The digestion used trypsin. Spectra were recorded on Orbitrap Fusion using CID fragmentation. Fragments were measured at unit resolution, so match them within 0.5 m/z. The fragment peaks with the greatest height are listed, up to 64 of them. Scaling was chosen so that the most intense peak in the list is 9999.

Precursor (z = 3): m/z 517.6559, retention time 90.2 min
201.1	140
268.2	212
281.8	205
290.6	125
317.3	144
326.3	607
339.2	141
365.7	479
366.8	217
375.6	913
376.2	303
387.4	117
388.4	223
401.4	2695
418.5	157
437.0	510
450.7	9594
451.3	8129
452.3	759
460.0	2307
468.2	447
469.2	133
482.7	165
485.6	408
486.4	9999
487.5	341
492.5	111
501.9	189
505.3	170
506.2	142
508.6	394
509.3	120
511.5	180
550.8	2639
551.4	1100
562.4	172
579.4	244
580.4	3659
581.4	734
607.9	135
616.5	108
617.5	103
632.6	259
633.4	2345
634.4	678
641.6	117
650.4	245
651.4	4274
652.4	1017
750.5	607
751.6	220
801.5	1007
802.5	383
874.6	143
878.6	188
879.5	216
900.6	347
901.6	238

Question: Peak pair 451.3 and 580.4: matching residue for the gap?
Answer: The difference is 129.1, which corresponds to glutamate (E), residue mass 129.0.

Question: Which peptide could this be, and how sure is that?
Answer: (+304.21)-SLQPAVAEK(+304.21)
P(correct): 99%
Alternatives: none found

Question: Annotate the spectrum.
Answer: 486.4 (b7++), 450.7 (b6++), 451.3 (y1+), 651.4 (y3+), 580.4 (y2+), 401.4 (b5++), 550.8 (b8++), 633.4 (b3+), 460.0 (y6++), 652.4 (y3+ M+1), 801.5 (b5+), 375.6 (y4++), 452.3 (y1+ M+1), 581.4 (y2+ M+1), 326.3 (y3++), 750.5 (y4+), 365.7 (b4++), 802.5 (b5+ M+1), 900.6 (b6+), 751.6 (y4+ M+1)

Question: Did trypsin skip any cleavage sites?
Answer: There are none.

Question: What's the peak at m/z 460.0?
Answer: At m/z 460.0 the ion is y6++, which denotes the last 6 residues (PAVAEK), charge 2+.

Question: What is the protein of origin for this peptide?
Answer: Nuclear pore complex protein Nup214 (NUP214, P35658), residues 683 to 691.